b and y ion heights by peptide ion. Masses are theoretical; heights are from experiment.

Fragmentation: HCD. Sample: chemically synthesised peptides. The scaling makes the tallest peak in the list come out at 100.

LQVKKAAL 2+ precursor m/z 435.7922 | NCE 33
m=132.1019;h=73 y1
m=203.1390;h=52 y2
m=242.1499;h=28 b2
m=265.6867;h=2 y5^2+
m=274.1761;h=5 y3
m=299.2078;h=2 b5^2+
m=315.2209;h=26 y6^2+
m=341.2183;h=7 b3
m=370.2449;h=56 b7^2+
m=379.2502;h=5 y7^2+
m=402.2711;h=73 y4
m=469.3133;h=7 b4
m=530.3661;h=100 y5
m=597.4083;h=3 b5
m=629.4344;h=87 y6
m=668.4454;h=5 b6
m=739.4825;h=11 b7
m=757.4930;h=4 y7

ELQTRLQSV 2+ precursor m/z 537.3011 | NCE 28
m=118.0863;h=21 y1
m=205.1183;h=76 y2
m=243.1339;h=16 b2
m=333.1768;h=6 y3
m=371.1925;h=4 b3
m=416.2378;h=8 y7^2+
m=435.2456;h=2 b7^2+
m=446.2609;h=2 y4
m=472.7798;h=3 y8^2+
m=478.7616;h=4 b8^2+
m=602.3621;h=21 y5
m=628.3413;h=14 b5
m=703.4097;h=82 y6
m=741.4254;h=15 b6
m=831.4683;h=100 y7
m=869.4839;h=47 b7
m=944.5524;h=3 y8
m=956.5160;h=8 b8

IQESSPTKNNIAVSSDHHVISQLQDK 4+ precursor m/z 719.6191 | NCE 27
m=147.1128;h=3 y1
m=242.1499;h=48 b2
m=262.1397;h=3 y2
m=371.1925;h=12 b3
m=390.1983;h=3 y3
m=458.2245;h=3 b4
m=503.2824;h=1 y4
m=531.6058;h=3 y14^3+
m=534.2958;h=4 y9^2+
m=545.2566;h=3 b5
m=550.2725;h=22 b10^2+
m=555.2848;h=4 y15^3+
m=602.8253;h=17 y10^2+
m=606.8146;h=10 b11^2+
m=631.3409;h=1 y5
m=642.3331;h=6 b12^2+
m=682.3397;h=3 b19^3+
m=703.8548;h=6 y12^2+
m=711.7064;h=1 y19^3+
m=718.3730;h=9 y6
m=720.0344;h=30 b20^3+
m=735.3834;h=1 b14^2+
m=743.3570;h=1 b7
m=745.3890;h=1 y20^3+
m=747.3708;h=28 y13^2+
m=777.7399;h=23 y21^3+
m=796.9050;h=38 y14^2+
m=806.7505;h=14 y22^3+
m=831.4570;h=10 y7
m=832.4235;h=100 y15^2+
m=835.7612;h=33 y23^3+
m=836.4128;h=29 b16^2+
m=871.4520;h=1 b8
m=878.7755;h=100 y24^3+
m=888.9656;h=7 y16^2+
m=910.4545;h=4 b25^3+
m=921.4617;h=14 y25^3+
m=930.5255;h=6 y8
m=945.9871;h=3 y17^2+
m=973.4717;h=1 b18^2+
m=1003.0085;h=3 y18^2+
m=1067.5844;h=4 y9
m=1099.5378;h=9 b10
m=1283.6591;h=1 b12
m=1319.6703;h=4 y11

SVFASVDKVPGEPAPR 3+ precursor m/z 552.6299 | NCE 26
m=187.1077;h=31 b2
m=220.6344;h=11 y4^2+
m=272.1717;h=2 y2
m=334.1761;h=17 b3
m=362.1928;h=41 y7^2+
m=405.2133;h=3 b4
m=440.2616;h=49 y4
m=475.7745;h=7 y9^2+
m=533.2880;h=11 y10^2+
m=582.8222;h=13 y11^2+
m=626.3256;h=84 y6
m=661.8568;h=54 y13^2+
m=706.3406;h=3 b7
m=723.3784;h=100 y7
m=735.3910;h=100 y14^2+
m=822.4468;h=12 y8
m=834.4356;h=7 b8
m=933.5040;h=15 b9
m=950.5418;h=3 y9

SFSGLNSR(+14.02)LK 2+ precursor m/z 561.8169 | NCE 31
m=147.1128;h=4 y1
m=235.1077;h=39 b2
m=260.1969;h=2 y2
m=316.1979;h=2 y5^2+
m=322.1397;h=7 b3
m=372.7400;h=3 y6^2+
m=379.1612;h=4 b4
m=401.2507;h=15 y7^2+
m=430.3136;h=2 y3
m=444.7667;h=69 y8^2+
m=517.3456;h=11 y4
m=518.3009;h=15 y9^2+
m=631.3886;h=37 y5
m=744.4727;h=12 y6
m=801.4941;h=39 y7
m=863.4370;h=3 b8
m=888.5261;h=100 y8
m=976.5211;h=3 b9

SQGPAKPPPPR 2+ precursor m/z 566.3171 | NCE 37
m=175.1190;h=3 y1
m=216.0979;h=10 b2
m=272.1717;h=1 y2
m=273.1194;h=5 b3
m=282.1686;h=3 y5^2+
m=346.2161;h=2 y6^2+
m=369.2245;h=7 y3
m=430.2610;h=2 y8^2+
m=441.2092;h=2 b5
m=458.7718;h=8 y9^2+
m=466.2773;h=14 y4
m=563.3300;h=100 y5
m=569.3042;h=1 b6
m=666.3569;h=2 b7
m=691.4250;h=7 y6
m=762.4621;h=5 y7
m=859.5148;h=8 y8
m=916.5363;h=18 y9

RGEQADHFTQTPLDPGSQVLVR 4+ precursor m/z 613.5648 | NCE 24
m=175.1190;h=4 y1
m=274.1874;h=4 y2
m=351.2189;h=2 y6^2+
m=387.2714;h=10 y3
m=397.6806;h=2 b7^2+
m=424.5303;h=2 b11^3+
m=428.2560;h=100 y8^2+
m=456.8812;h=2 b12^3+
m=471.2148;h=2 b8^2+
m=485.7694;h=11 y9^2+
m=486.3398;h=10 y4
m=521.7387;h=3 b9^2+
m=532.9182;h=1 b14^3+
m=565.2692;h=2 b15^3+
m=584.2763;h=2 b16^3+
m=585.7679;h=16 b10^2+
m=590.8379;h=4 y11^2+
m=614.3984;h=9 y5
m=636.2918;h=60 b11^2+
m=657.2951;h=2 b6
m=684.8182;h=2 b12^2+
m=688.9960;h=1 b19^3+
m=701.4304;h=7 y6
m=741.3602;h=16 b13^2+
m=758.4519;h=11 y7
m=794.3540;h=2 b7
m=798.8737;h=86 b14^2+
m=855.5047;h=36 y8
m=875.9108;h=3 b16^2+
m=919.4268;h=1 b17^2+
m=941.4224;h=2 b8
m=970.5316;h=7 y9
m=983.4561;h=2 b18^2+
m=1170.5287;h=1 b10
m=1271.5763;h=2 b11

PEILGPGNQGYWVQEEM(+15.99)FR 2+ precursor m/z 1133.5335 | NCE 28
m=175.1190;h=6 y1
m=227.1026;h=59 b2
m=340.1867;h=89 b3
m=453.2708;h=40 b4
m=469.2228;h=9 y3
m=510.2922;h=25 b5
m=727.3079;h=22 y5
m=778.4094;h=18 b8
m=855.3665;h=45 y6
m=878.8911;h=78 y14^2+
m=906.4680;h=21 b9
m=907.4017;h=100 y15^2+
m=954.4349;h=33 y7
m=963.9438;h=49 y16^2+
m=1020.4858;h=21 y17^2+
m=1140.5143;h=28 y8
m=1303.5776;h=6 y9
m=1360.5990;h=54 y10
m=1411.7004;h=9 b13
m=1488.6576;h=7 y11
m=1756.7748;h=17 y14
m=1813.7963;h=11 y15

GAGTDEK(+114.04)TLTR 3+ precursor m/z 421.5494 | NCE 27
m=129.0659;h=45 b2
m=175.1190;h=18 y1
m=186.0873;h=6 b3
m=276.1666;h=40 y2
m=287.1350;h=3 b4
m=366.7218;h=12 y5^2+
m=389.2507;h=48 y3
m=402.1619;h=3 b5
m=431.2431;h=10 y6^2+
m=488.7565;h=23 y7^2+
m=490.2984;h=100 y4
m=539.2804;h=33 y8^2+
m=567.7911;h=66 y9^2+
m=732.4363;h=28 y5
m=773.3424;h=3 b7
m=861.4789;h=13 y6
m=874.3901;h=2 b8
m=976.5058;h=23 y7

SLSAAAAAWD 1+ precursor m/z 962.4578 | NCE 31
m=201.1234;h=27 b2
m=288.1554;h=17 b3
m=320.1241;h=54 y2
m=359.1925;h=25 b4
m=430.2296;h=54 b5
m=501.2667;h=77 b6
m=572.3038;h=100 b7
m=643.3409;h=29 b8
m=829.4203;h=21 b9

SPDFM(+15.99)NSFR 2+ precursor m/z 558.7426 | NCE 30
m=175.1190;h=9 y1
m=185.0921;h=23 b2
m=300.1190;h=34 b3
m=322.1874;h=6 y2
m=409.2194;h=7 y3
m=447.1874;h=5 b4
m=466.7002;h=1 y7^2+
m=515.2266;h=100 y8^2+
m=523.2623;h=29 y4
m=594.2228;h=1 b5
m=670.2977;h=30 y5
m=708.2657;h=1 b6
m=817.3661;h=39 y6
m=932.3931;h=57 y7
m=942.3662;h=1 b8
m=1029.4458;h=3 y8

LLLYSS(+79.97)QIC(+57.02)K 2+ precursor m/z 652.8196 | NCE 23
m=147.1128;h=18 y1
m=227.1754;h=93 b2
m=307.1435;h=21 y2
m=340.2595;h=42 b3
m=420.2275;h=6 y3
m=483.1935;h=4 y7^2+
m=503.3228;h=10 b4
m=539.7356;h=77 y8^2+
m=548.2861;h=4 y4
m=590.3548;h=4 b5
m=596.2776;h=17 y9^2+
m=715.2844;h=12 y5
m=802.3165;h=46 y6
m=885.4117;h=4 b7
m=965.3798;h=89 y7
m=998.4958;h=8 b8
m=1078.4639;h=100 y8
m=1158.5265;h=9 b9
m=1191.5480;h=5 y9

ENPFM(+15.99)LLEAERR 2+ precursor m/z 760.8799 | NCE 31
m=175.1190;h=91 y1
m=244.0928;h=51 b2
m=331.2201;h=100 y2
m=341.1456;h=5 b3
m=488.2140;h=7 b4
m=531.2997;h=40 y4
m=639.3372;h=85 y10^2+
m=660.3423;h=22 y5
m=696.3586;h=62 y11^2+
m=748.3334;h=9 b6
m=773.4265;h=22 y6
m=861.4175;h=7 b7
m=886.5105;h=24 y7
m=1346.6409;h=9 b11

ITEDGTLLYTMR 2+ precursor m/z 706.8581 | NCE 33
m=175.1190;h=39 y1
m=215.1390;h=52 b2
m=306.1594;h=10 y2
m=344.1816;h=4 b3
m=407.2071;h=27 y3
m=570.2704;h=59 y4
m=683.3545;h=68 y5
m=796.4386;h=59 y6
m=897.4863;h=26 y7
m=954.5077;h=79 y8
m=1069.5347;h=85 y9
m=1198.5773;h=100 y10
m=1299.6249;h=39 y11